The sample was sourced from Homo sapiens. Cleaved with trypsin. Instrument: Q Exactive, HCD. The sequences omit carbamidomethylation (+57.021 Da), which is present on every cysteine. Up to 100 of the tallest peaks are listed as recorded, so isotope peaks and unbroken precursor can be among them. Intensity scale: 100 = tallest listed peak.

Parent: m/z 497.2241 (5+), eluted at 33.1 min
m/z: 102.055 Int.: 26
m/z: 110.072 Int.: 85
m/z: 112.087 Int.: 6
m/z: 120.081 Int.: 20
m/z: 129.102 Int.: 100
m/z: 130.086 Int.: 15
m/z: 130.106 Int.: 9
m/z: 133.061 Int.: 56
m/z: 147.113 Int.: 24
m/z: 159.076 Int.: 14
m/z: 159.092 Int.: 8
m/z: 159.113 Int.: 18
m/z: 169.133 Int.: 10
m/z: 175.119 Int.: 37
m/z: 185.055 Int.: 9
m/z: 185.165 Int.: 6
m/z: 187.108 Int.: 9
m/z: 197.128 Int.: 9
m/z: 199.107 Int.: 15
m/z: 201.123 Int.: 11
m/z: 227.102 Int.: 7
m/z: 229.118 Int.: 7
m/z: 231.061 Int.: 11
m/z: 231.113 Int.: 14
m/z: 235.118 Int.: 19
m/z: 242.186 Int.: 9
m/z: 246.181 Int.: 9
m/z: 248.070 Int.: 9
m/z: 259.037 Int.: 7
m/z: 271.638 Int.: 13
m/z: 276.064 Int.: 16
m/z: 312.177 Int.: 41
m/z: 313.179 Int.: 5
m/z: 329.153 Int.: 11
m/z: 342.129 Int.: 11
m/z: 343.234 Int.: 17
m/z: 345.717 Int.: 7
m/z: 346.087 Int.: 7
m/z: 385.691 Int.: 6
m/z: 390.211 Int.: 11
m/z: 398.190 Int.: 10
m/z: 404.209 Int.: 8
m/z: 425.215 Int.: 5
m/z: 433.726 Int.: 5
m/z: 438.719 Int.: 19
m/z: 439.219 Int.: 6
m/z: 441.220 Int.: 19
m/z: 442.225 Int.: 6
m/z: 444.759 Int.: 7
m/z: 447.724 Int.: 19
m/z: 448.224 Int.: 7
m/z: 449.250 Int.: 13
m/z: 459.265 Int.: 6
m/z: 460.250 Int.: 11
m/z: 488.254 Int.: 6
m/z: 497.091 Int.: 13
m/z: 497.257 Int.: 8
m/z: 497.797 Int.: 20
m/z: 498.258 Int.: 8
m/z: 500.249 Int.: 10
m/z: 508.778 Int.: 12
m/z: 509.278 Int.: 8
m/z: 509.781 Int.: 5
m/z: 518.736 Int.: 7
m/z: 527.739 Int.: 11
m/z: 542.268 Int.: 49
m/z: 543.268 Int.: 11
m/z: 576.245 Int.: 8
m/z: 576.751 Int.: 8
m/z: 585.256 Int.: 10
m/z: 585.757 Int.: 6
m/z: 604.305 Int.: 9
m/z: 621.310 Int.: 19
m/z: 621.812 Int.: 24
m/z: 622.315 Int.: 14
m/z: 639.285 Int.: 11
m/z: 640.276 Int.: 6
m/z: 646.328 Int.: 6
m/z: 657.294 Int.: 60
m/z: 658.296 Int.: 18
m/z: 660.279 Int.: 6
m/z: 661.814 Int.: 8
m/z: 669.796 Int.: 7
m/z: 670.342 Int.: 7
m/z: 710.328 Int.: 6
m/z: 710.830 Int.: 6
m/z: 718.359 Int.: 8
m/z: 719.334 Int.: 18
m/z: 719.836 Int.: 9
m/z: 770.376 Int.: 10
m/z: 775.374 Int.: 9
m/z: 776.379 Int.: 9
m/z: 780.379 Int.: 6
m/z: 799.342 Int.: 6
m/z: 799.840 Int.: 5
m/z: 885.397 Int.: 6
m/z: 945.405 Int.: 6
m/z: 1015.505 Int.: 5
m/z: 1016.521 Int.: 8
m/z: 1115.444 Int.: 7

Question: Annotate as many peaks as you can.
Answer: 175.119 y(1)+ +R, 312.177 y(2)+ +H, 441.220 y(3)+ +E, 542.268 y(4)+ +T, 271.638 y(4)++, 657.294 y(5)+ +D, 329.153 y(5)++, 770.376 y(6)+ +L, 385.691 y(6)++, 885.397 y(7)+ +D, 1115.444 y(9)+ +DD, 276.064 b(2)+ +DC, 660.279 b(5)+ +VER, 945.405 b(8)+ +N[+0.9840]GL, 585.256 b(10)++ +HS, 799.342 b(14)++, 639.285 y(5)-H2O+, 640.276 y(5)-NH3+, 576.245 b(10)-H2O++, 576.751 b(10)-NH3++, 248.070 a(2)+, 346.087 int. DDD, 500.249 int. VERN[+0.9840], 102.055 imm. E, 110.072 imm. H, 112.087 imm. R-NH3, 313.179 y(2)+ isotope, 442.225 y(3)+ isotope, 543.268 y(4)+ isotope, 585.757 b(10)++ isotope, 658.296 y(5)+ isotope, 799.840 b(14)++ isotope

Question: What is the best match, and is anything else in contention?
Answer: {"DCVERN[+0.9840]GLHSVVDDDLDTEHR": "fairly high"}

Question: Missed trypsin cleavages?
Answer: 1, after R5.

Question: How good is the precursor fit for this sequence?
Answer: The expected m/z is 497.2238, making the error +0.6 ppm.